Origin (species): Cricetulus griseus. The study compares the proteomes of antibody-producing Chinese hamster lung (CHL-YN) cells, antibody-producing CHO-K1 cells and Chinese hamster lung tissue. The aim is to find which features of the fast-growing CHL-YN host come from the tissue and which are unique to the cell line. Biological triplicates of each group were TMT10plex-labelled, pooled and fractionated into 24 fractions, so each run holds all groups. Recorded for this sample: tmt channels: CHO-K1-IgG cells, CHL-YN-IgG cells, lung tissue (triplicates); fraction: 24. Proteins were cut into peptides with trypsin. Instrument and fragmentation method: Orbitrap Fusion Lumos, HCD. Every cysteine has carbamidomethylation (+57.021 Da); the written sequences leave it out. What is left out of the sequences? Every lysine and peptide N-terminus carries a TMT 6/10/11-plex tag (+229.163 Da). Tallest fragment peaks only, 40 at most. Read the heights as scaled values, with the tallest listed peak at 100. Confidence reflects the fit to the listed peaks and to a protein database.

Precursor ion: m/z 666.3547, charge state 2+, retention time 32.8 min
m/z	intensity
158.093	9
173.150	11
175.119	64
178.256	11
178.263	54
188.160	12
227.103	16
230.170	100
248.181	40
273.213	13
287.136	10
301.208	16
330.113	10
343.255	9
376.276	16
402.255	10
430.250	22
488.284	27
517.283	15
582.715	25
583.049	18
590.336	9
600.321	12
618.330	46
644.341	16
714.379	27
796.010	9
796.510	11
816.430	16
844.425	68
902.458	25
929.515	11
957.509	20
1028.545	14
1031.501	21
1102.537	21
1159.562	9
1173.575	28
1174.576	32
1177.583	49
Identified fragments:
| m/z | ion |
|---|---|
| 175.119 | y1+ +R |
| 488.284 | y4+ +IAE |
| 714.379 | y6+ +PE |
| 902.458 | y8+ +ST |
| 1031.501 | y9+ +E |
| 301.208 | b1+ +A |
| 430.250 | b2+ +E |
| 517.283 | b3+ +S |
| 618.330 | b4+ +T |
| 844.425 | b6+ +PE |
| 957.509 | b7+ +I |
| 1028.545 | b8+ +A |
| 158.093 | y1-NH3+ |
| 287.136 | y2-NH3+ |
| 600.321 | b4-H2O+ |
| 273.213 | a1+ |
| 402.255 | a2+ |
| 590.336 | a4+ |
| 816.430 | a6+ |
| 929.515 | a7+ |
| 227.103 | int. PE |
| 230.170 | tag ion |
Likeliest peptide: AESTPEIAER 99%
Modified residues: only the fixed ones
Precursor mass error: +1.3 ppm
Share of listed intensity explained: 60%
Cleavages seen: 8 of 9
Source protein: COP9 signalosome complex subunit 1 (Gps1, A0A9J7GD73)
Location: 264-273
Taxon: Cricetulus griseus
Precursor neutral mass: 1330.695 Da
Stretches of unproven order: P5-E6